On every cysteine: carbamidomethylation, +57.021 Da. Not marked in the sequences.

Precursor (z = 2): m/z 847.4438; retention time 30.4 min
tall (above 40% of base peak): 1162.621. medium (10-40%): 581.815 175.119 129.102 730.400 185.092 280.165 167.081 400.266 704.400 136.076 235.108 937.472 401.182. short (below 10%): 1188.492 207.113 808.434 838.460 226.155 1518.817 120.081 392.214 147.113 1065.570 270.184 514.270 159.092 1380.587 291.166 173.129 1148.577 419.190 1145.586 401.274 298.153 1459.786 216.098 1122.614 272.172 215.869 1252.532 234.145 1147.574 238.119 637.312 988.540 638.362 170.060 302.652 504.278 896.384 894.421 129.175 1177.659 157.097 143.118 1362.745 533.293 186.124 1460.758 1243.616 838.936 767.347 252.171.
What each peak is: 175.119: y1 +R; 808.434: y7; 937.472: y8 +E; 1065.570: y9 +K; 533.293: y9(2+); 1162.621: y10 +P; 581.815: y10(2+); 638.362: y11(2+) +I; 1362.745: y12 +S; 1459.786: y13 +P; 730.400: y13(2+); 235.108: b2 +YA; 419.190: b4 +PS; 1147.574: b10; 1145.586: y10-NH3; 401.182: b4-H2O; 514.270: b5-H2O; 207.113: a2; 838.936: parent-NH3(2+); 157.097: internal PS-CO; 167.081: internal PS-H2O; 185.092: internal PS; 226.155: internal PK; 120.081: F immonium; 136.076: Y immonium; 1148.577: b10+i
Peptide: YAPSIPKENFTALSR
P(correct): 90%
Chemical formula: C77H120N20O23
Calculated mass: 1692.8835 Da
Precursor error: -6.2 ppm
Intensity explained: 61%
Cleavages seen: 9 of 14
Source protein: Malate dehydrogenase, cytoplasmic (EmuJ_000417100, A0A068Y451)
Position in protein: 143-157
Order not fixed by the main ion series: Y1-A2, N9-F10, T11-S14
Further peaks fit a co-eluting peptide: SNFRFDEYEITGSK (2+), giving 147.113: y1; 234.145: y2; 291.166: y3; 392.214: y4; 767.347: b6; 896.384: b7; 1188.492: b9

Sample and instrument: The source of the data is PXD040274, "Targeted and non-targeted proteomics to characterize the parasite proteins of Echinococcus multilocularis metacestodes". Sample: Echinococcus multilocularis. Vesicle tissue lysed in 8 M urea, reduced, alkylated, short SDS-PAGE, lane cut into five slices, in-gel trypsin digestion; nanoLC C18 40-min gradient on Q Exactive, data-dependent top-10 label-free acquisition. Conditions of this sample: material: metacestode vesicle tissue; method: nanoLC C18, Q Exactive, data-dependent label-free. Cleavage enzyme: trypsin. MS2 fragmentation method: HCD.